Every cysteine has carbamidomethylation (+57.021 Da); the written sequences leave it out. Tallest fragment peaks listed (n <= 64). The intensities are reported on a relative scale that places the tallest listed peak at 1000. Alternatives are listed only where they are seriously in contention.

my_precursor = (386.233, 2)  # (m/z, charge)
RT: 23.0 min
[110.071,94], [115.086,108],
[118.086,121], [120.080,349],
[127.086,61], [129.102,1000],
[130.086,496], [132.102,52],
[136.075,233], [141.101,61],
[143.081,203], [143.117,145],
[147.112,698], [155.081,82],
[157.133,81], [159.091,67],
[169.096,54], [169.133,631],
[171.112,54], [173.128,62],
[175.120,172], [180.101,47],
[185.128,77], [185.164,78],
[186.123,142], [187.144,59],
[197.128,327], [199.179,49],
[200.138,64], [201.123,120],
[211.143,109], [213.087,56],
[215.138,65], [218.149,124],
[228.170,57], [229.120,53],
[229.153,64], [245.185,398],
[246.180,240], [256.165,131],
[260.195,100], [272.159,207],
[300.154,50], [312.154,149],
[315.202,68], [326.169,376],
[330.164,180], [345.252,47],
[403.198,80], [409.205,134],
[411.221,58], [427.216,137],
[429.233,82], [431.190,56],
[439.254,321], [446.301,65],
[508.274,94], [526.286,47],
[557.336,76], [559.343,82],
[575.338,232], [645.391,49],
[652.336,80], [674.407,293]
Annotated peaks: 147.11 y1 | 246.18 y2 | 345.25 y3 | 575.34 y5 | 674.41 y6 | 197.13 b2 | 326.17 b3 | 427.22 b4 | 526.29 b5 | 129.10 y1-H2O | 130.09 y1-NH3 | 228.17 y2-H2O | 229.15 y2-NH3 | 215.14 y4-NH3²⁺ | 409.21 b4-H2O | 508.27 b5-H2O | 169.13 a2 | 312.15 internal VET-H2O | 330.16 internal VET | 429.23 internal VETV
Proposed peptide: PVETVVK [confident]
Elemental formula: C35H62N8O11
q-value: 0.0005
Precursor neutral mass: 770.451 Da
Termini: one end was not made by the enzyme

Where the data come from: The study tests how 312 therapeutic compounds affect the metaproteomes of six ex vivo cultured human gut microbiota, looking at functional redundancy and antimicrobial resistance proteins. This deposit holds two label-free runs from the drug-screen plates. Experimental condition: organism: human gut metagenome; material: feces (ex vivo cultured gut microbiota). Proteins were digested with trypsin. Fragment spectra were generated by HCD and measured on Orbitrap Exploris 480.